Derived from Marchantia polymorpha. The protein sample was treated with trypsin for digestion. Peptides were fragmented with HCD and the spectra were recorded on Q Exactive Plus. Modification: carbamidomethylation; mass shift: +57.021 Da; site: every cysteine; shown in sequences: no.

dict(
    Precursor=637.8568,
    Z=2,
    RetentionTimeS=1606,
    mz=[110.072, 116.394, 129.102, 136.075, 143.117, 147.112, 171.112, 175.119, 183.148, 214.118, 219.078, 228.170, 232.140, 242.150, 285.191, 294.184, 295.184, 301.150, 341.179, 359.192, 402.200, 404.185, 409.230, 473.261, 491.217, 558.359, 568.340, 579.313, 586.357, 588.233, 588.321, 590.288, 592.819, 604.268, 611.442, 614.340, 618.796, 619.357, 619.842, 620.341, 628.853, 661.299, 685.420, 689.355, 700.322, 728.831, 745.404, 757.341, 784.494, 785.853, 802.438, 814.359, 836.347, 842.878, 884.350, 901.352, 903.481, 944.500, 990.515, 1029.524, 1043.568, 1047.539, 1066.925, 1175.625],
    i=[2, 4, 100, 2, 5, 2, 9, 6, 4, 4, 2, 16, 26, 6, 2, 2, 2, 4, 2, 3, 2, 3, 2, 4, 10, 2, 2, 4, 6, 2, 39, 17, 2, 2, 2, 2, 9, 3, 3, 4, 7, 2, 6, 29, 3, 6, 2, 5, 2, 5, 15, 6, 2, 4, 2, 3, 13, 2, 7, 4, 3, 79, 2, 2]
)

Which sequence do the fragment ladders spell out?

The precursor m/z of 637.8568 at charge 2+ translates to a neutral mass of 1273.699 Da.

y ions in order from the C-terminus, measured from water plus a proton (19.018):
y1 175.119: +156.101 = R
y2 232.140: +57.021 = G
y4 404.185: +172.045 = a gap that could be D + G
y5 491.217: +87.032 = S
y6 590.288: +99.071 = V
y7 689.355: +99.067 = V
y8 802.438: +113.083 = L/I
y9 903.481: +101.043 = T
y10 990.515: +87.034 = S
y11 1047.539: +57.024 = G
y12 1175.625: +128.086 = K
MH+ exceeds the last y ion by 99.08, corresponding to V

The b series goes from the N-terminus, and its starting value is a proton (1.007):
b2 228.170: +227.163 = a gap that could be K + V
b3 285.191: +57.021 = G
b(n) 586.357: +301.166 = a gap, left open
b(n) 685.420: +99.063 = V
b(n) 784.494: +99.074 = V
b(n) 1043.568: +259.074 = a gap, left open
From the last b ion to the whole peptide (MH+, less water): 213.13 = a gap that could be G + R, or N + V

That gives VKGSTLVVS[gap 172.045]GR; these steps do not settle the rest. L is written for L/I.

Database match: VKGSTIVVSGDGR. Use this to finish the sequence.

GD weighs 172.048, for the gap of 172.045.
Peptide mass: 1273.699 Da (calculated).

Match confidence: 99%
Peak annotations: y1 (175.119), y2 (232.140), y4 (404.185), y5 (491.217), y6 (590.288), y7 (689.355), y8 (802.438), y9 (903.481), y10 (990.515), y11 (1047.539), y12 (1175.625), y12 2+ (588.321), b2 (228.170), b3 (285.191), b6 (586.357), b7 (685.420), b8 (784.494), b11 (1043.568), y11-H2O (1029.524), y12-H2O 2+ (579.313), b6-H2O (568.340), a6 (558.359), p-H2O 2+ (628.853), int GSTI (359.192)